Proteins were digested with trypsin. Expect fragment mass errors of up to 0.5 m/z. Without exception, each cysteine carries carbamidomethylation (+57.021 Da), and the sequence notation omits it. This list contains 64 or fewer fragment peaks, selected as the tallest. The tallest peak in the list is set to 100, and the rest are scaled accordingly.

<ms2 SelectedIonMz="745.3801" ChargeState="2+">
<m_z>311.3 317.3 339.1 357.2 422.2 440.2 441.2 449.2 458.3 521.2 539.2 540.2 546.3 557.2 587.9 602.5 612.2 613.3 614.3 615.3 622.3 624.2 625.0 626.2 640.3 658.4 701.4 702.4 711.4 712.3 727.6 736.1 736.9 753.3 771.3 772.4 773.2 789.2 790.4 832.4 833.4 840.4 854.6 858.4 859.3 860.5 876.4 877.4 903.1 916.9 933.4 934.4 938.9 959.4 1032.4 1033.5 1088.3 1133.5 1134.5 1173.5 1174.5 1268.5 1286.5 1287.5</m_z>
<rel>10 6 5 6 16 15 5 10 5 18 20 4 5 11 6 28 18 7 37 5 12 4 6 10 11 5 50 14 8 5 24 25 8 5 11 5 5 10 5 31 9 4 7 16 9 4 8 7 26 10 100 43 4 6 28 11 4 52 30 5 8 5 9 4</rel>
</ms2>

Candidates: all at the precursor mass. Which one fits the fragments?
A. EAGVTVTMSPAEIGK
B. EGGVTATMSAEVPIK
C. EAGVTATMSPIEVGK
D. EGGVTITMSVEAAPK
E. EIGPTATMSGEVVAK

A
Counting the matched b and y ions gives 15 for A, 3 for B, 6 for C, 9 for D and 4 for E.

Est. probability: 99%
Identified fragments:
317.3  y3
614.3  y6
701.4  y7
832.4  y8
933.4  y9
1032.4  y10
1133.5  y11
357.2  b4
557.2  b6
658.4  b7
789.2  b8
876.4  b9
1173.5  b12
1286.5  b13
339.1  b4-H2O
440.2  b5-H2O
539.2  b6-H2O
640.3  b7-H2O
771.3  b8-H2O
858.4  b9-H2O
1268.5  b13-H2O
615.3  y6 isotope
702.4  y7 isotope
772.4  b8-H2O isotope
833.4  y8 isotope
859.3  b9-H2O isotope
934.4  y9 isotope
1033.5  y10 isotope
1134.5  y11 isotope
1287.5  b13 isotope